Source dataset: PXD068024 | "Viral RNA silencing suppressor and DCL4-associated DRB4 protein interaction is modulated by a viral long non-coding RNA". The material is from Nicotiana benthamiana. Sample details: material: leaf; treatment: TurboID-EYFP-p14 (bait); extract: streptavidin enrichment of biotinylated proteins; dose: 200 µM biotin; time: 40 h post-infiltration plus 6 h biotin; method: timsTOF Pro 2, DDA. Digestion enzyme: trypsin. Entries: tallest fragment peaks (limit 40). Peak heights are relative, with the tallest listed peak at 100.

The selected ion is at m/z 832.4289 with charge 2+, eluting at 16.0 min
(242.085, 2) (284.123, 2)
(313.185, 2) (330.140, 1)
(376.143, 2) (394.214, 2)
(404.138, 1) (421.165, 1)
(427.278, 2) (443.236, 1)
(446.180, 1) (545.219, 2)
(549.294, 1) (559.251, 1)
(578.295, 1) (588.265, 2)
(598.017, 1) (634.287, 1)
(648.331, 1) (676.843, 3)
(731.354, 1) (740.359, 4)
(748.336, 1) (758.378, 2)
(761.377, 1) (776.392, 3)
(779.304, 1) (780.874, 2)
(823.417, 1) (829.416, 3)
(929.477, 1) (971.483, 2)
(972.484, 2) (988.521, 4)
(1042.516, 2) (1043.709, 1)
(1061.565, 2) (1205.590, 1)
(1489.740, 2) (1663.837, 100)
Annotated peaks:
988.52  y9
740.36  y13^2
313.19  b3 +LAQ
1489.74  b14
427.28  y3-17
758.38  y6-17
829.42  y7-17
971.48  y9-17
1042.52  y10-17
1205.59  y11-17
731.35  y13-18^2
588.27  b5-17
823.42  parent-18^2
1663.84  parent
Rank 1: LAQEYAAAASEDLRR - 0.90
Mods: none; Chemical formula: C70H114N22O25; Calculated mass: 1662.8325 Da; Backbone bonds with an ion: 4 of 14; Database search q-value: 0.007; Neutral mass: 1662.843 Da